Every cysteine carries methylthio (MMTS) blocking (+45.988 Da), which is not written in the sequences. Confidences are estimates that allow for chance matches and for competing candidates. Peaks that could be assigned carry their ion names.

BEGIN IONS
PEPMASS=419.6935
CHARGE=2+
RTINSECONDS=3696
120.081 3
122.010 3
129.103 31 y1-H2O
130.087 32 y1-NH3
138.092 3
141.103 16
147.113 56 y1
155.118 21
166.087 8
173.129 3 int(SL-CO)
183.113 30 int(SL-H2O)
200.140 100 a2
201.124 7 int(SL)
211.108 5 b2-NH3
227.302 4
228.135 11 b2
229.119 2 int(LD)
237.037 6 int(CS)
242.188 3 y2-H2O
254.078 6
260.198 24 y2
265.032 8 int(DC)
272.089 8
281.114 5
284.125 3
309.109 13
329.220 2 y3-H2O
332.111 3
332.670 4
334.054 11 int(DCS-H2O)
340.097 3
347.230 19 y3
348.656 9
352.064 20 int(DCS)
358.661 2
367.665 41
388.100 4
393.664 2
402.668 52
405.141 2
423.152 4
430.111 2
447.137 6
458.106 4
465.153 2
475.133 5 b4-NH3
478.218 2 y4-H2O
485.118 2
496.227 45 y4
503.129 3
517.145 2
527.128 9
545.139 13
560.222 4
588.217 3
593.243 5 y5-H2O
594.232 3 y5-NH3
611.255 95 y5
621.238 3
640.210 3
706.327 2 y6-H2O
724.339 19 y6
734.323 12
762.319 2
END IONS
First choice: NLDCSLK (confident, 99%)
Elemental formula: C33H59N9O12S2
Backbone bonds with an ion: 6 of 6
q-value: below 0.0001
Residues the ladder does not order: none

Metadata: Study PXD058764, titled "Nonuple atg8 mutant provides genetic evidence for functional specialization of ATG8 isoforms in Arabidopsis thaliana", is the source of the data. Material from Arabidopsis thaliana was analysed. Recorded for this sample: strain: Col-0; material: seedlings, 7-day-old; extract: streptavidin pull-down of biotinylated proteins, on-bead trypsin digest. Protein digestion was performed with trypsin. Spectra were recorded on Orbitrap Exploris 480 using HCD fragmentation.